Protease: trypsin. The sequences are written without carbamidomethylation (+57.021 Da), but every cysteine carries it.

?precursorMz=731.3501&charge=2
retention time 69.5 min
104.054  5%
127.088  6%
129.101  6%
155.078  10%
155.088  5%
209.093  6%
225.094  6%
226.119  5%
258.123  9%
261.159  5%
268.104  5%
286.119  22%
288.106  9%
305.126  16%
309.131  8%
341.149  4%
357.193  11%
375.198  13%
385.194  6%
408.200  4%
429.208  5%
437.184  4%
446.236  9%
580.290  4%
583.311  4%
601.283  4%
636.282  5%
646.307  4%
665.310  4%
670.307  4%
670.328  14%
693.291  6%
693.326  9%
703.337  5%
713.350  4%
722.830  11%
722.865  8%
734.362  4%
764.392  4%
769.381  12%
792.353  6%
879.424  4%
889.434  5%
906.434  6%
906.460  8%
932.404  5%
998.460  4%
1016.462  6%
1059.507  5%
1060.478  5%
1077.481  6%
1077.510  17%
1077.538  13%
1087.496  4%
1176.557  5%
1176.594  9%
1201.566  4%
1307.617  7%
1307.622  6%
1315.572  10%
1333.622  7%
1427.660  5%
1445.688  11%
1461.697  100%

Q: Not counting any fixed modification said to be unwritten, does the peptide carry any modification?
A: The answer is no.

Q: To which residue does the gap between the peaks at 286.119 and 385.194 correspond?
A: Taking the difference yields 99.075, in agreement with valine (V), residue mass 99.068.

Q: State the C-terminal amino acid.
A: It is lysine (K).

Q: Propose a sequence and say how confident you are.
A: GPMVGNHVSHANNK, 99%

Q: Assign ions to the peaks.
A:
261.16	y2
375.20	y3
446.24	y4
670.33	y6
769.38	y7
906.46	y8
1077.51	y10
1176.59	y11
1307.62	y12
286.12	b3
385.19	b4
693.33	b7
879.42	b9
1016.46	b10
1087.50	b11
1201.57	b12
601.28	b12(2+)
1315.57	b13
129.10	y1-H2O
429.21	y4-NH3
889.43	y8-NH3
1059.51	y10-H2O
1060.48	y10-NH3
580.29	y11-NH3(2+)
998.46	b10-H2O
127.09	a2
258.12	a3
722.83	parent-NH3(2+)
1461.70	parent
309.13	int GNH
408.20	int VGNH
104.05	immonium M

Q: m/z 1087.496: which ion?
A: For m/z 1087.496, the assignment is b11: the first 11 residues (GPMVGNHVSHA), charge 1+.

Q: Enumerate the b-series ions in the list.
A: b3, b4, b7, b9, b10, b11, b12 and b13.